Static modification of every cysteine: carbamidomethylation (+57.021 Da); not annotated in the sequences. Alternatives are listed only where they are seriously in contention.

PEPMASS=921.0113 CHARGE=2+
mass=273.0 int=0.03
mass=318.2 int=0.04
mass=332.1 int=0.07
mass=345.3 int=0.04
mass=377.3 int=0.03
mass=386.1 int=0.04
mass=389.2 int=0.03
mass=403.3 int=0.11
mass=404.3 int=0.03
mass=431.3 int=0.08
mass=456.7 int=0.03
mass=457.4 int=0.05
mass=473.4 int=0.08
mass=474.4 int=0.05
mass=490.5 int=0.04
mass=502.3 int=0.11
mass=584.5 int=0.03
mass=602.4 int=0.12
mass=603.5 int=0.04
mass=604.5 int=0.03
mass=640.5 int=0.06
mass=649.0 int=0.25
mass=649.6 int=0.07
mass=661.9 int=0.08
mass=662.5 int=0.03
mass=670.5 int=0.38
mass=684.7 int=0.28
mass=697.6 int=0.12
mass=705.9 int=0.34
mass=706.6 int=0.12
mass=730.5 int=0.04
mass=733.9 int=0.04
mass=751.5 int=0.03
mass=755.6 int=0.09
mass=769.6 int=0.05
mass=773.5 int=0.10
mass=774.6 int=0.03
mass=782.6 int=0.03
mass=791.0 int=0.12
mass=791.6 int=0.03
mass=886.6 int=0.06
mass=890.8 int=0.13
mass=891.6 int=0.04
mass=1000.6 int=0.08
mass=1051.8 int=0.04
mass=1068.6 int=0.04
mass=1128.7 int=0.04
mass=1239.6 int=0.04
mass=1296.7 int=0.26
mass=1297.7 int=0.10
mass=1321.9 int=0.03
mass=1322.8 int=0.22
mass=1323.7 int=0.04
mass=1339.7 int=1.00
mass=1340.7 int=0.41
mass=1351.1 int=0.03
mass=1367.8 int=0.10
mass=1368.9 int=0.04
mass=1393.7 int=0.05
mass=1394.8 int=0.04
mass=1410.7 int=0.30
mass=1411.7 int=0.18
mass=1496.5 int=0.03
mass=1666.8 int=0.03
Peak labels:
| m/z | ion |
|---|---|
| 345.3 | y3 +GLR |
| 473.4 | y4 +Q |
| 602.4 | y5 +E |
| 773.5 | y6 +K[Carbamyl] |
| 886.6 | y7 +L |
| 1000.6 | y8 +N |
| 1128.7 | y9 +Q |
| 1339.7 | y11 +PN |
| 670.5 | y11²⁺ |
| 1410.7 | y12 +A |
| 705.9 | y12²⁺ |
| 755.6 | y13²⁺ +V |
| 791.0 | y14²⁺ +A |
| 332.1 | b3 +LFA |
| 431.3 | b4 +V |
| 502.3 | b5 +A |
| 1068.6 | b10 |
| 1239.6 | b11 +K[Carbamyl] |
| 1666.8 | b15 |
| 1322.8 | y11-NH3 |
| 1393.7 | y12-NH3 |
| 403.3 | a4 |
| 603.5 | y5 iso1 |
| 774.6 | y6 iso1 |
| 1323.7 | y11-NH3 iso1 |
| 1340.7 | y11 iso1 |
| 1394.8 | y12-NH3 iso1 |
| 1411.7 | y12 iso1 |
Peptide candidates:
* LFAVAPNQNLK[Carbamyl]EQGLR, fairly high, 90%
Modified residues: carbamylation on K11 | Molecular formula: C81H133N25O24 | Calculated mass: 1839.9955 Da | Precursor mass error: +6.8 ppm

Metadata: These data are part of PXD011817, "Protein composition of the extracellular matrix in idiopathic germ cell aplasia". Sample from Homo sapiens. OCT-embedded testis decellularized; ECM solubilized in urea/thiourea/CHAPS/Zwittergent, FASP tryptic digestion, C18 StageTip desalting; nanoLC (EasyLC) on LTQ-Orbitrap, label-free MaxQuant LFQ quantification. Sample conditions: material: testis decellularized extracellular matrix; clinical group: idiopathic non-obstructive azoospermia; extract: urea/thiourea/CHAPS/Zwittergent solubilized ECM proteins, tryptic FASP digest. The protein sample was treated with trypsin for digestion. MS/MS acquired on LTQ Orbitrap. Fragments were measured at unit resolution, so match them within 0.5 m/z.